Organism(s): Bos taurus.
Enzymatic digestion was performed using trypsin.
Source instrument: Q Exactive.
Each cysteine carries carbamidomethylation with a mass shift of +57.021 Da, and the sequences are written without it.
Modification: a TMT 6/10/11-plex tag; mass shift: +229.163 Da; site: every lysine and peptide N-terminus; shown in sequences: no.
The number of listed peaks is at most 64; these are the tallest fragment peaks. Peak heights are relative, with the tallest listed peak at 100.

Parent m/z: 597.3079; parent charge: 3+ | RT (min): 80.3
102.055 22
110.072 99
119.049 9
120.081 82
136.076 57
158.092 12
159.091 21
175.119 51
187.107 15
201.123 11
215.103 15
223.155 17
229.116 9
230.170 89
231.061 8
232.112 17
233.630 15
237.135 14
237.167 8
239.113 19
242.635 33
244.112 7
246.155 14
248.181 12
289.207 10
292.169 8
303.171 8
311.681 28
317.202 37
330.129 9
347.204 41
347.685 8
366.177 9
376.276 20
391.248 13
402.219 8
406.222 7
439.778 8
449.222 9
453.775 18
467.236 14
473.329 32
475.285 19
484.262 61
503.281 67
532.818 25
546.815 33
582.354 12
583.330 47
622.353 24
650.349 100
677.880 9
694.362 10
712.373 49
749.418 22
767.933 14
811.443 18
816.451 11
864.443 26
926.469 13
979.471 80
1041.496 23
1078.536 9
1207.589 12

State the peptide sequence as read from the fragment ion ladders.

A precursor at m/z 597.3079 with charge 3+ means a neutral mass of 1788.902 Da.

y-ion series, C-terminus onward, starting at 19.018 (water plus a proton):
y1 175.119: +156.101 = R
y2 246.155: +71.036 = A
y3 347.204: +101.049 = T
y4 484.262: +137.058 = H
y5 583.330: +99.068 = V
y6 712.373: +129.043 = E
y7 811.443: +99.070 = V
y8 926.469: +115.026 = D
y9 1041.496: +115.027 = D
From the last y ion to the intact peptide (MH+): 748.41 = a stretch that the mass alone does not identify

Take a proton (1.007) as the start and read the b series from the N-terminus:
b1 317.202: +316.195 = S with the terminal +229.16
b2 503.281: +186.079 = W
b3 650.349: +147.068 = F
b4 749.418: +99.069 = V
b5 864.443: +115.025 = D
b6 979.471: +115.028 = D
b7 1078.536: +99.065 = V
b8 1207.589: +129.053 = E

The peptide comes out as SWFVDDVEVHTAR, calculated mass 1788.900 Da.

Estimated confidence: high
Fragment assignments: b3 650.349; H immonium 110.072; cleaved tag 230.170; F immonium 120.081; b6 979.471; b2 503.281; y4 484.262; y1 175.119; y6 712.373; y5 583.330; y3 347.204; b1 317.202; y4 2+ 242.635; b5 864.443; a3 622.353; y9 1041.496; E immonium 102.055; b4 749.418; W immonium 159.091; internal-HT 239.113; a2 475.285; y7 811.443; internal-VD-CO 187.107; y4-H2O 2+ 233.630; internal-VD 215.103; y2 246.155; internal-VH 237.135; y4-NH3 467.236; y8 926.469; b8 1207.589; y1-NH3 158.092; internal-VE-CO 201.123; a1 289.207; y6-H2O 694.362; internal-VE 229.116; internal-VDD 330.129; internal-EVH 366.177; b7 1078.536; internal-DD 231.061; y5 2+ 292.169; y6-H2O 2+ 347.685; y7 2+ 406.222